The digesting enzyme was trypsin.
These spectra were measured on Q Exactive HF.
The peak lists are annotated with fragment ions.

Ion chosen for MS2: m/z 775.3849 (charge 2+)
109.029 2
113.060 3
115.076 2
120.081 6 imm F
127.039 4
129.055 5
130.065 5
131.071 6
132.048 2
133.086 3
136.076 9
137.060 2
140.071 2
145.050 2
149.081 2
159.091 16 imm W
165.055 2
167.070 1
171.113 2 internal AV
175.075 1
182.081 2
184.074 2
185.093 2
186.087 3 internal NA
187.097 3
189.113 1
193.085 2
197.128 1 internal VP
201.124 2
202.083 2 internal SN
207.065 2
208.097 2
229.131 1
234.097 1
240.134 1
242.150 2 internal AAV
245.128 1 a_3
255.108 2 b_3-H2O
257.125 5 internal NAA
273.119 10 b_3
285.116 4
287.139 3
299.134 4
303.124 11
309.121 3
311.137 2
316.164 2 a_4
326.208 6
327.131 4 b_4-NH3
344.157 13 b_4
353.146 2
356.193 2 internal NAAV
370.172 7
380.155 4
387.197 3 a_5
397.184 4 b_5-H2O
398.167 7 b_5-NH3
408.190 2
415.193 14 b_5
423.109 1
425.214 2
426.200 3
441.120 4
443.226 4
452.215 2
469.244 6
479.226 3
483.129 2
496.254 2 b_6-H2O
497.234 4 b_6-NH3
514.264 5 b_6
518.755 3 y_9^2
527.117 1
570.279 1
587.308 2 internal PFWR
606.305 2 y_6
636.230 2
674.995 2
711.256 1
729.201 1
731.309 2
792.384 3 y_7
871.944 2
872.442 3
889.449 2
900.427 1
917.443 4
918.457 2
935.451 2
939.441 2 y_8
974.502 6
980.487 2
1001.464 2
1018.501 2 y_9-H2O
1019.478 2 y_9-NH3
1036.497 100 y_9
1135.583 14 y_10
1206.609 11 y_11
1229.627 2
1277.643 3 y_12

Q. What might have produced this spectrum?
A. ASNAAVPFWRAAGMT, 0.99